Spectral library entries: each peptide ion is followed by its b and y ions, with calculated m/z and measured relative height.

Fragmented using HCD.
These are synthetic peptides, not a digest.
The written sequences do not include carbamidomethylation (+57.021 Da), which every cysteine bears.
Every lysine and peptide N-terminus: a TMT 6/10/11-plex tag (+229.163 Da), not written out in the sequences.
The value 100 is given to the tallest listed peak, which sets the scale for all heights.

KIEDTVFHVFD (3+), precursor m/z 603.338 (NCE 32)
281.113 = 7 [y2]
415.281 = 2 [b3++]
472.794 = 10 [b4++]
517.241 = 2 [y4]
523.318 = 10 [b5++]
572.853 = 45 [b6++]
646.387 = 100 [b7++]
714.916 = 11 [b8++]
1144.698 = 2 [b6]
1291.766 = 3 [b7]

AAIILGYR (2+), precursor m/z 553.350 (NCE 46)
175.119 = 54 [y1]
301.207 = 39 [b1]
338.182 = 6 [y2]
372.244 = 78 [b2]
395.204 = 10 [y3]
485.328 = 100 [b3]
508.288 = 10 [y4]
598.413 = 46 [b4]
621.372 = 7 [y5]
711.497 = 7 [b5]
734.456 = 5 [y6]
768.518 = 5 [b6]
805.493 = 7 [y7]

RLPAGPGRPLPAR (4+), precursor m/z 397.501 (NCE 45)
172.108 = 17 [y3++]
175.119 = 100 [y1]
193.639 = 48 [b1++]
246.156 = 12 [y2]
250.181 = 4 [b2++]
298.708 = 4 [b3++]
334.226 = 6 [b4++]
343.209 = 58 [y3]
345.552 = 7 [b8+++]
355.227 = 1 [y6++]
362.737 = 34 [b5++]
377.903 = 5 [b9+++]
383.738 = 3 [y7++]
386.271 = 13 [b1]
411.263 = 8 [b6++]
432.264 = 5 [y8++]
439.774 = 13 [b7++]
456.293 = 12 [y4]
460.775 = 8 [y9++]
496.293 = 11 [y10++]
499.355 = 2 [b2]
544.820 = 7 [y11++]
553.346 = 67 [y5]
566.351 = 2 [b9++]
601.362 = 2 [y12++]
667.445 = 3 [b4]
724.467 = 11 [b5]
878.541 = 5 [b7]

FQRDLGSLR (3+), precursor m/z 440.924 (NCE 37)
175.119 = 100 [y1]
273.174 = 3 [y5++]
288.203 = 8 [y2]
375.235 = 12 [y3]
388.716 = 36 [b4++]
432.257 = 80 [y4]
445.258 = 6 [b5++]
473.769 = 21 [b6++]
505.297 = 42 [b2]
517.285 = 37 [b7++]
545.341 = 71 [y5]
660.367 = 49 [y6]
946.531 = 8 [b6]

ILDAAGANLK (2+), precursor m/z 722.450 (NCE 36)
343.254 = 62 [b1]
376.276 = 40 [y1]
456.338 = 27 [b2]
489.360 = 18 [y2]
571.365 = 100 [b3]
603.403 = 19 [y3]
642.402 = 29 [b4]
674.440 = 11 [y4]
713.440 = 43 [b5]
731.461 = 35 [y5]
770.461 = 15 [b6]
802.498 = 26 [y6]
841.498 = 15 [b7]
873.536 = 56 [y7]
955.541 = 18 [b8]
988.562 = 25 [y8]
1068.625 = 9 [b9]
1101.646 = 36 [y9]